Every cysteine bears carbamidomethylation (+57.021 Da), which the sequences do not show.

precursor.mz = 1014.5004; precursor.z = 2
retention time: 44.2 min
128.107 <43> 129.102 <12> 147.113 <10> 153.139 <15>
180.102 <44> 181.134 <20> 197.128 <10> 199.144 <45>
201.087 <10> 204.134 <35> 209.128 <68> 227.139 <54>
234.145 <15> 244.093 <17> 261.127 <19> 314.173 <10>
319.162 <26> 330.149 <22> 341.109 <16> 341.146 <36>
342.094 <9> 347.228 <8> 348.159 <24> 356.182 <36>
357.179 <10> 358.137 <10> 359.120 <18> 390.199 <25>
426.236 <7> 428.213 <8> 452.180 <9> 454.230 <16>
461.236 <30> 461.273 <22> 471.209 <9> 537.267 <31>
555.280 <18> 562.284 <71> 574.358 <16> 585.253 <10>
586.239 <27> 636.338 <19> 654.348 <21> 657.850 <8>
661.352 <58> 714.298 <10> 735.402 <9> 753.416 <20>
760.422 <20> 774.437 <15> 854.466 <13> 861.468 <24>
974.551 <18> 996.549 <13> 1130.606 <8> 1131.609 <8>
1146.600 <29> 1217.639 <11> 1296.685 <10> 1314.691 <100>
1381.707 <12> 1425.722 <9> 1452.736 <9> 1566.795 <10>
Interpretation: (+43.01)-LAENDQPAGDLTVVTAADGK
Est. probability: 55%
Identified fragments: 129.10 (a1); 147.11 (y1); 204.13 (y2); 244.09 (internal AGD); 319.16 (y3); 341.11 (internal END-H2O); 341.15 (internal DQP); 357.18 (b3); 358.14 (internal NDQ); 359.12 (internal END); 390.20 (y4); 454.23 (internal PAGDL); 461.24 (y5); 555.28 (internal PAGDLT); 562.28 (y6); 657.85 (y14^2); 661.35 (y7); 760.42 (y8); 861.47 (y9); 974.55 (y10); 1146.60 (y12); 1217.64 (y13); 1296.69 (y14-H2O); 1314.69 (y14); 1425.72 (y15-NH3)

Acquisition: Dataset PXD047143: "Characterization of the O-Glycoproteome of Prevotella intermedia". Organism of origin: Prevotella intermedia ATCC 25611 = DSM 20706. Protein cleavage by trypsin. Spectra were acquired on Orbitrap Fusion Lumos.